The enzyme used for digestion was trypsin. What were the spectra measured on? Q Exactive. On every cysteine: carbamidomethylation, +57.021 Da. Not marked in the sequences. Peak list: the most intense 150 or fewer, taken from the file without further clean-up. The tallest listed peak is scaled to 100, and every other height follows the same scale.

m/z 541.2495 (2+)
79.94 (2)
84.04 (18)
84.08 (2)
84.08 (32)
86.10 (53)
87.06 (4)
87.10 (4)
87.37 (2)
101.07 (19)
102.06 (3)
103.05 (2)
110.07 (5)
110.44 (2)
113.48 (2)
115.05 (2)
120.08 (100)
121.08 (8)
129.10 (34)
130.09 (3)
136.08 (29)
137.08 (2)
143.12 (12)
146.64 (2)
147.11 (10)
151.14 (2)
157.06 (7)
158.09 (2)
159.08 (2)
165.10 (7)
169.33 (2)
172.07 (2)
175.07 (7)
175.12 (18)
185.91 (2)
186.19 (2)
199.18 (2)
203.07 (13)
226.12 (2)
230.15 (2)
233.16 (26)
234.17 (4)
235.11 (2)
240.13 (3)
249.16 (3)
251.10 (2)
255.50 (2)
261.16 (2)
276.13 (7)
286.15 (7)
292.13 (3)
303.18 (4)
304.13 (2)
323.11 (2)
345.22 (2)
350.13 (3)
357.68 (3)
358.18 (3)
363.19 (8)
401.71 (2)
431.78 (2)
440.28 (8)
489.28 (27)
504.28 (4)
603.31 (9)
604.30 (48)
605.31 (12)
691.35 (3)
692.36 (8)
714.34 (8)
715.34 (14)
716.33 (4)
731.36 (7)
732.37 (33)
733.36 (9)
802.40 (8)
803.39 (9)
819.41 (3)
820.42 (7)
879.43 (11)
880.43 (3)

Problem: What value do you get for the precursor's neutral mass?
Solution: The expression (m/z − 1.00728) × 2 evaluates to 1080.484 Da.

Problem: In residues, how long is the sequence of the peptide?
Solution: Residues: 9.

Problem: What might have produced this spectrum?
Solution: SDFQDSVQR (confidence 99%)

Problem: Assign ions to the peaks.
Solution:
immonium Q-NH3	84.04
immonium Q	101.07
immonium F	120.08
immonium F M+1	121.08
y1-NH3+	158.09
a2+	175.07
y1+	175.12
b2+	203.07
FQ internal	276.13
y2-NH3+	286.15
y2+	303.18
b3+	350.13
y6-H2O++	357.68
y6-H2O++ M+1	358.18
y4+	489.28
y5+	604.30
y5+ M+1	605.31
y6-H2O+	714.34
y6-NH3+	715.34
y6+	732.37
y7+	879.43
y7+ M+1	880.43

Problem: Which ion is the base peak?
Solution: Assignment for m/z 120.08: immonium F, i.e. the immonium ion of phenylalanine.

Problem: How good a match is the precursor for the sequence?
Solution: Using the theoretical m/z of 541.2491, one obtains an error of +0.8 ppm.

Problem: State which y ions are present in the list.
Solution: y1, y2, y4, y5, y6 and y7.

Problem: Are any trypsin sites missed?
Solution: The peptide contains none.